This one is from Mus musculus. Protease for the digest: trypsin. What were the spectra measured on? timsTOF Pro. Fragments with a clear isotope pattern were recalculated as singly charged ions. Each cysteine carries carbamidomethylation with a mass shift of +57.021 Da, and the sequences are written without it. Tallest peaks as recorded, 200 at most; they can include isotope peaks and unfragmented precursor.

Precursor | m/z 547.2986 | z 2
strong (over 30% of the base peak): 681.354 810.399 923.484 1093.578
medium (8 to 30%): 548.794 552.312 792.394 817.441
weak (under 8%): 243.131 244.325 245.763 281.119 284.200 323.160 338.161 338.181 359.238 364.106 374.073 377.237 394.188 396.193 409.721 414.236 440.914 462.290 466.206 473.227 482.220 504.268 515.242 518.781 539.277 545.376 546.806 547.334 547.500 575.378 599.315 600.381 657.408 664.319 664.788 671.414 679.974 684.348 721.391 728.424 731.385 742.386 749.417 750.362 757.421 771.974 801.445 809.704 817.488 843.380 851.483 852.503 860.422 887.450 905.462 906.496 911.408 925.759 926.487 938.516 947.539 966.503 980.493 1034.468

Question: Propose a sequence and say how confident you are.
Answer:
  GLLEEK[hydroxyisobutyryl]YR (prob. 90%)

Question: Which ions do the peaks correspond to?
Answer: internal LE at 243.131, b3 at 284.200, y2 at 338.181, internal EEK[hydroxyisobutyryl] at 473.227, y7^2 at 518.781, y3 at 552.312, y4-NH3 at 664.319, y4 at 681.354, y5-H2O at 792.394, y5 at 810.399, y6-H2O at 905.462, y6 at 923.484, p at 1093.578

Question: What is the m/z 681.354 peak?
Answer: The peak at m/z 681.354 is assigned to y4, which represents the last 4 residues (EKYR), charge 1+.

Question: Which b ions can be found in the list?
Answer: b3.

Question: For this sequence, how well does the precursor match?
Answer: With a calculated m/z of 547.2980, the error comes to +1.0 ppm.

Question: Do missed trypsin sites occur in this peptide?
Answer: Zero.